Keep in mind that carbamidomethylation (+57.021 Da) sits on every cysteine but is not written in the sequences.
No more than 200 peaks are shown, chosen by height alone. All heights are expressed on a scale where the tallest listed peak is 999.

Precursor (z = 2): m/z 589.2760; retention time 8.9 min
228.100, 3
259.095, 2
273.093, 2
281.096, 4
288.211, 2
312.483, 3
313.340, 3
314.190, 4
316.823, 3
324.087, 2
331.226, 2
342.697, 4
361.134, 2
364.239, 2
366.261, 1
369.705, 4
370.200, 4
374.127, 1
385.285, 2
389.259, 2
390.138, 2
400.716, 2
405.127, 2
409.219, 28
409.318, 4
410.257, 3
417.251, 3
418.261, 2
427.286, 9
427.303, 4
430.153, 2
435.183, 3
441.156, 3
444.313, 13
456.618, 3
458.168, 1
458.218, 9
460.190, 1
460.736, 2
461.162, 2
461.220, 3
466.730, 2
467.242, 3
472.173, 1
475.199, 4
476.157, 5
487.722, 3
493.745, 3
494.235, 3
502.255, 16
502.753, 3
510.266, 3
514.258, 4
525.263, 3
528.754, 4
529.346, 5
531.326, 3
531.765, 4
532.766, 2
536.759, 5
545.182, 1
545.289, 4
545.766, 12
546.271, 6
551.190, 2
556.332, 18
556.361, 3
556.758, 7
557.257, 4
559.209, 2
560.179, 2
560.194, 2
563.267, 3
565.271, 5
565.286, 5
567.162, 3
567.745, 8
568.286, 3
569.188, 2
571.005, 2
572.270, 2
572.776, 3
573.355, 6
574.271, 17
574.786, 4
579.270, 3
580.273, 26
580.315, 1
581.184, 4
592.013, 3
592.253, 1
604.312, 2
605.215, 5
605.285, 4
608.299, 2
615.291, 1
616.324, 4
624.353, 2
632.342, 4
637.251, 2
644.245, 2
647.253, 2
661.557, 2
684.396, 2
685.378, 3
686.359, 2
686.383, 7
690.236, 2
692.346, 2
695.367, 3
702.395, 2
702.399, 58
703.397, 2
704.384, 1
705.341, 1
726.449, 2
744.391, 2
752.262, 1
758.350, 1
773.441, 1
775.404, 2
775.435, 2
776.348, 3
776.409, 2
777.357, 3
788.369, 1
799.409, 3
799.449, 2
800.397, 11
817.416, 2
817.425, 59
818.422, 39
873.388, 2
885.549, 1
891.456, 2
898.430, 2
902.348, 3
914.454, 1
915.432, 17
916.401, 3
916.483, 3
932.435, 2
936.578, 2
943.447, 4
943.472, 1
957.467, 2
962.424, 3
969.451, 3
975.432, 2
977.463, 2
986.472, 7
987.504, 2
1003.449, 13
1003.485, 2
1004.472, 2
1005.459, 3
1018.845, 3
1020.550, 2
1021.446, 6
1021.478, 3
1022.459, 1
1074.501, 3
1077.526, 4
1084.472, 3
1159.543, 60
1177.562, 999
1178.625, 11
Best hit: SSADDEELRR
Match confidence: 90%
PTMs: none | Formula: C45H76N16O21 | Monoisotopic mass: 1176.5371 Da | Matched intensity: 76% | Bond coverage: 9 of 9 | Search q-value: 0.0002
Assigned peaks: 228.100 is b3-H2O+, 331.226 is y2+, 342.697 is y5-H2O++, 361.134 is b4+, 409.219 is y6++, 427.286 is y3-NH3+, 444.313 is y3+, 458.218 is y7-NH3++, 466.730 is y7++, 493.745 is y8-NH3++, 502.255 is y8++, 502.753 is y8++ 13C, 536.759 is y9-H2O++, 545.766 is y9++, 546.271 is y9++ 13C, 556.332 is y4-NH3+, 573.355 is y4+, 580.273 is parent-H2O++, 605.215 is b6+, 684.396 is y5-H2O+, 685.378 is y5-NH3+, 702.399 is y5+, 703.397 is y5+ 13C, 799.409 is y6-H2O+, 800.397 is y6-NH3+, 817.425 is y6+, 818.422 is y6+ 13C, 914.454 is y7-H2O+, 915.432 is y7-NH3+, 986.472 is y8-NH3+, 1003.449 is b9+, 1003.485 is y8+, 1177.562 is parent+

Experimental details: Biological source: Arabidopsis thaliana. Experimental condition: material: seedlings; time: 10 days; extract: anti-GFP immunoprecipitation. The protein sample was treated with trypsin for digestion. MS/MS on timsTOF Pro, fragmentation by CID.